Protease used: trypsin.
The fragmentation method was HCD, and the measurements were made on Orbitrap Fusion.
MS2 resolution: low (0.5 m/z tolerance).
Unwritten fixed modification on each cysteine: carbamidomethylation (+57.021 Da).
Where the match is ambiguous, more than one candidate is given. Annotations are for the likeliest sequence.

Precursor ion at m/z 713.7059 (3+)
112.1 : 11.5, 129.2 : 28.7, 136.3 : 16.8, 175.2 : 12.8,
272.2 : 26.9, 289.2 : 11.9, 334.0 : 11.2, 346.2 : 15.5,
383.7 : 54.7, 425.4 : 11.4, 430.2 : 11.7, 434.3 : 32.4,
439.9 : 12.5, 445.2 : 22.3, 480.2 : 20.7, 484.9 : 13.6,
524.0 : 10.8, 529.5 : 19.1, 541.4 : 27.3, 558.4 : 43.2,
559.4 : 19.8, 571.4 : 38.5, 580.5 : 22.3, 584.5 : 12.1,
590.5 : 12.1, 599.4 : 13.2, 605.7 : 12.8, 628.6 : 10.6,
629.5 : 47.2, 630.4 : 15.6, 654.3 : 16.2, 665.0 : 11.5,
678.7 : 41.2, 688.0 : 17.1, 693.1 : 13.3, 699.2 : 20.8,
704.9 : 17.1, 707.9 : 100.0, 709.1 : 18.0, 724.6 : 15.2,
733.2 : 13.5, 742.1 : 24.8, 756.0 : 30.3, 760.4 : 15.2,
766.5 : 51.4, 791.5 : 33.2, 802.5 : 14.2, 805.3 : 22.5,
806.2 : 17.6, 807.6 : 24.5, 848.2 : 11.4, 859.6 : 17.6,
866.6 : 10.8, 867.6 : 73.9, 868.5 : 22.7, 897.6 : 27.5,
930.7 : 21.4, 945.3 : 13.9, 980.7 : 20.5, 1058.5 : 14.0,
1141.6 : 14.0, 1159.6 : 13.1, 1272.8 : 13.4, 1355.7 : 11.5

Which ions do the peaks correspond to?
{"175.2": "y1 +R", "289.2": "y2 +N", "346.2": "y3 +G", "558.4": "y5 +LV", "629.5": "y6 +A", "766.5": "y7 +H", "383.7": "y7++", "867.6": "y8 +T", "434.3": "y8++", "980.7": "y9 +L", "605.7": "y12++ +GAT", "802.5": "b7", "859.6": "b8 +G", "430.2": "b8++", "1058.5": "b11 +AGA", "1159.6": "b12 +T", "580.5": "b12++", "1272.8": "b13 +L", "756.0": "b15++ +TH", "791.5": "b16++ +A", "848.2": "b17++ +L", "897.6": "b18++ +V", "272.2": "y2-NH3", "1141.6": "b12-H2O", "571.4": "b12-H2O++", "678.7": "b14-H2O++", "541.4": "y10++ or y5-NH3", "707.9": "precursor-H2O+++", "559.4": "y5 isotope", "630.4": "y6 isotope", "868.5": "y8 isotope"}

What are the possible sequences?
IGRDCSIGAGATLTHALVGNR, very strong, 99%

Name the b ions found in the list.
b7, b8, b11, b12, b13, b15, b16, b17 and b18.